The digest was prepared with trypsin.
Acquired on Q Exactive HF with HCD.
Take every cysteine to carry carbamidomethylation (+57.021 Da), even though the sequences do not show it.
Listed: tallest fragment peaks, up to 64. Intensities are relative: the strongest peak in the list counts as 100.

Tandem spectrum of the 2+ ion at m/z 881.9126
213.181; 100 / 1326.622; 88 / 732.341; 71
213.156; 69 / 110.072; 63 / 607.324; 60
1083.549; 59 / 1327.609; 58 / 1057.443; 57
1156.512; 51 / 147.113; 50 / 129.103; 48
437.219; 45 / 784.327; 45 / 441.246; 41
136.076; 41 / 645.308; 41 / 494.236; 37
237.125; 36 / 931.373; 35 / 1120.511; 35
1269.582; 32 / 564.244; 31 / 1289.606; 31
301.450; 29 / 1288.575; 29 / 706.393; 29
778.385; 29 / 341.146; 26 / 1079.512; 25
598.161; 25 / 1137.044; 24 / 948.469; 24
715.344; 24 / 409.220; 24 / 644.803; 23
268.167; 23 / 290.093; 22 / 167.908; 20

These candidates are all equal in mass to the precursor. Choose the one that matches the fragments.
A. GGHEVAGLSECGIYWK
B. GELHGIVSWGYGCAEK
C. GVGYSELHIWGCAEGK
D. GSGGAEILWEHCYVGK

Answer B: GELHGIVSWGYGCAEK. Matched fragment ions of the b and y series: 1 for A, 12 for B, 2 for C and 1 for D.

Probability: 99%
Fragment matches: 1326.622 y12; 732.341 y13++; 110.072 H immonium; 607.324 b6; 1057.443 y9; 1156.512 y10; 147.113 y1; 129.103 y1-H2O; 437.219 b4; 784.327 y7; 136.076 Y immonium; 494.236 b5; 1269.582 y11; 564.244 y5; 706.393 b7; 409.220 a4